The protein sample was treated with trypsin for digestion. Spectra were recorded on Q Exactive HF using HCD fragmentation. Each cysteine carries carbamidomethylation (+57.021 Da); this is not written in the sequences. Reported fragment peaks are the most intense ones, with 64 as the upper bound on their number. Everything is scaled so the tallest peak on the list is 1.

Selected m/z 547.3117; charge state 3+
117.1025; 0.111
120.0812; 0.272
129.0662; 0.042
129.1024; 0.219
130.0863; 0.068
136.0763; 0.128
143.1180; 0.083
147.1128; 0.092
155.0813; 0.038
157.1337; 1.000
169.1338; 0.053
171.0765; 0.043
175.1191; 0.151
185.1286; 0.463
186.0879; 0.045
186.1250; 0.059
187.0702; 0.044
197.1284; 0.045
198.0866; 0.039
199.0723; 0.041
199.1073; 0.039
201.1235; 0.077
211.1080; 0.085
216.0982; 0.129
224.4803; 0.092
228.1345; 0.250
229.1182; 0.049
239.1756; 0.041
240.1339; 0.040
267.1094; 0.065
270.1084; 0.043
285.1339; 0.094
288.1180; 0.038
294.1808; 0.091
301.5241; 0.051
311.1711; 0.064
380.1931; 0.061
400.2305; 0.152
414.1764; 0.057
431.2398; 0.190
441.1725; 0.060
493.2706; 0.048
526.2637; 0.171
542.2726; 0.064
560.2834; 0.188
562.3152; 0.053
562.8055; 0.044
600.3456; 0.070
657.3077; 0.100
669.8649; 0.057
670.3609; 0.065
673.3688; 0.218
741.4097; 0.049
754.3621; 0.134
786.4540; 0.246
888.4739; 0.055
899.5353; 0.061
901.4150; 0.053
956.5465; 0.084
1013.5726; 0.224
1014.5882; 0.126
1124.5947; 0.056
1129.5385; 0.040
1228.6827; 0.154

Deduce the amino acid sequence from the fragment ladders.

The 3+ precursor ion, m/z 547.3117, has neutral mass 1638.913 Da.

y ladder as read from the C-terminus, with water plus a proton (19.018) as the base:
y1 147.1128: +128.0950 = K
y2 294.1808: +147.0680 = F
y3 431.2398: +137.0590 = H
y4 560.2834: +129.0436 = E
y5 673.3688: +113.0854 = L/I
y6 786.4540: +113.0852 = L/I
y7 899.5353: +113.0813 = L/I
y8 956.5465: +57.0112 = G
y9 1013.5726: +57.0261 = G
y11 1228.6827: +215.1101 = maybe K + S, or N + T, or Q + S; order not shown
What remains between the final y ion and the whole peptide (MH+)? 411.24 = a gap, not read here

Together the steps give (411.24 Da)(215.1101 Da)GGLLLEHFK, with each open stretch written as its mass. L = Leu or Ile.

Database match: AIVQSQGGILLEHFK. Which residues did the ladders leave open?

AIVQ weighs 411.248, for the gap of 411.24.
SQ weighs 215.091, for the gap of 215.1101.
The whole peptide comes to 1638.909 Da, against 1638.913 measured.

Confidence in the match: secure, 99%
Matched peaks: 147.11: y1 | 294.18: y2 | 431.24: y3 | 560.28: y4 | 673.37: y5 | 786.45: y6 | 899.54: y7 | 956.55: y8 | 1013.57: y9 | 1228.68: y11 | 185.13: b2 | 129.10: y1-H2O | 130.09: y1-NH3 | 542.27: y4-H2O | 562.32: y10-H2O 2+ | 562.81: y10-NH3 2+ | 669.86: y12-H2O 2+ | 670.36: y12-NH3 2+ | 157.13: a2 | 186.09: internal-QG | 198.09: internal-QS-H2O | 216.10: internal-QS | 228.13: internal-VQ | 267.11: internal-EH | 285.13: internal-HF | 380.19: internal-LEH | 414.18: internal-EHF | 120.08: Imm-F